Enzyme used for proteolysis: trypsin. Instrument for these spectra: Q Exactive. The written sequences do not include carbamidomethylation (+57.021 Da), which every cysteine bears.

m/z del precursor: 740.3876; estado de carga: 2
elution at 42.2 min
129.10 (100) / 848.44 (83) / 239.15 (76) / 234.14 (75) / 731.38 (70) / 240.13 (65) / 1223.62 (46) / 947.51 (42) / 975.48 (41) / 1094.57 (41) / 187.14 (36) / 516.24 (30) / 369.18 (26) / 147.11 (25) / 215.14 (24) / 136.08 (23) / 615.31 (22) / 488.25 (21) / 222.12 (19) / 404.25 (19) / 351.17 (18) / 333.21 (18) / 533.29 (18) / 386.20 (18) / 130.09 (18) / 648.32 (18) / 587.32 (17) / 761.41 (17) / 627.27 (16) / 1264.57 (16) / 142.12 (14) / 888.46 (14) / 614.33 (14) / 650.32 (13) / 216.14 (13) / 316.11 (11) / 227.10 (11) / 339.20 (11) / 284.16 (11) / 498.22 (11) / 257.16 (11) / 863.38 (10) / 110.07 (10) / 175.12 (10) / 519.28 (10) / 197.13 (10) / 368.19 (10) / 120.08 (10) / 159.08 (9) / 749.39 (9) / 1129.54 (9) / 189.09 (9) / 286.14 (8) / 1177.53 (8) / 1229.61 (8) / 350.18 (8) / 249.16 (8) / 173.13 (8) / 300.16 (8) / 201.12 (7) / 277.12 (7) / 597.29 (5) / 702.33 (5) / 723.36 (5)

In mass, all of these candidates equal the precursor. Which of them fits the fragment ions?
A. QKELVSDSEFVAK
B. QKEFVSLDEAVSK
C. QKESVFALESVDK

QKEFVSLDEAVSK (B).

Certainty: 99%
Ions assigned: 147.11: y1 +K | 234.14: y2 +S | 333.21: y3 +V | 404.25: y4 +A | 533.29: y5 +E | 648.32: y6 +D | 761.41: y7 +L | 848.44: y8 +S | 947.51: y9 +V | 1094.57: y10 +F | 1223.62: y11 +E | 257.16: b2 +QK | 386.20: b3 +E | 129.10: y1-H2O | 130.09: y1-NH3 | 216.14: y2-H2O | 239.15: b2-H2O | 240.13: b2-NH3 | 368.19: b3-H2O | 369.18: b3-NH3 | 516.24: b4-NH3 | 614.33: b5-H2O | 615.31: b5-NH3 | 1129.54: b10-H2O | 1229.61: b11-NH3 | 731.38: precursor-H2O++ | 173.13: SL-CO internal | 201.12: SL internal | 277.12: EF internal | 300.16: EAV internal | 316.11: DEA internal | 120.08: Imm-F